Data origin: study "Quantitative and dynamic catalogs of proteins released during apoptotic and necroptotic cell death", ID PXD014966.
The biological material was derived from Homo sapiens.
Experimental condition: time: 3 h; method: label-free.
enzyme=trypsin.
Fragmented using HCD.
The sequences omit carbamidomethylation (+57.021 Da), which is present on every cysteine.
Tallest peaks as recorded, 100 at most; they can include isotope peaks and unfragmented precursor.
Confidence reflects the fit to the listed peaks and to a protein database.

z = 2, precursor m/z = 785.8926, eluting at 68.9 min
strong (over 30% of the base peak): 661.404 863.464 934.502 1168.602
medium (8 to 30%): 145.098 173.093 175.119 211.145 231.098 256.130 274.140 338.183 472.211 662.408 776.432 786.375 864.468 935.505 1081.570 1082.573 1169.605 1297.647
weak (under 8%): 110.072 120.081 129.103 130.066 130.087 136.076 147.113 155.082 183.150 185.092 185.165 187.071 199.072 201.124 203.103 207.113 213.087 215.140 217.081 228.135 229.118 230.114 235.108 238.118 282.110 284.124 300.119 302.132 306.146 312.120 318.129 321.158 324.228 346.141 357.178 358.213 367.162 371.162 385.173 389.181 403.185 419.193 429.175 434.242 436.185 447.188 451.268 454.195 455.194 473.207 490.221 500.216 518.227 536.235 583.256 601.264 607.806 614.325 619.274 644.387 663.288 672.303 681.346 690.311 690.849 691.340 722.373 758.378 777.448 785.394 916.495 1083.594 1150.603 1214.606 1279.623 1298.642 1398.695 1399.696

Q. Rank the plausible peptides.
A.
1. TATESFASDPILYR - 99%

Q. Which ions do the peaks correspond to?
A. 120.081 imm F, 136.076 imm Y, 145.098 a2, 155.082 b2-H2O, 173.093 b2, 175.119 y1, 183.150 internal-PI-CO, 185.092 internal-DP-CO, 199.072 internal-ES-H2O, 203.103 internal-TE-CO, 207.113 internal-SF-CO, 211.145 internal-PI, 213.087 internal-DP, 217.081 internal-ES, 231.098 internal-TE, 235.108 internal-SF, 256.130 b3-H2O, 274.140 b3, 282.110 internal-SDP-H2O, 300.119 internal-SDP, 306.146 internal-SFA, 318.129 internal-TES, 321.158 y2-NH3, 324.228 internal-PIL, 338.183 y2, 385.173 b4-H2O, 403.185 b4, 434.242 y3-NH3, 451.268 y3, 619.274 b6-H2O, 661.404 y5, 662.408 y5 M+1, 690.311 b7-H2O, 690.849 y12-H2O 2+, 691.340 y12-NH3 2+, 776.432 y6, 863.464 y7, 864.468 y7 M+1, 916.495 y8-H2O, 934.502 y8, 935.505 y8 M+1, 1081.570 y9, 1082.573 y9 M+1, 1150.603 y10-H2O, 1168.602 y10, 1169.605 y10 M+1, 1297.647 y11, 1298.642 y11 M+1, 1398.695 y12, 1399.696 y12 M+1

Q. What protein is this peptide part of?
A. Pyruvate kinase PKM (PKM, P14618), residues 93 to 106.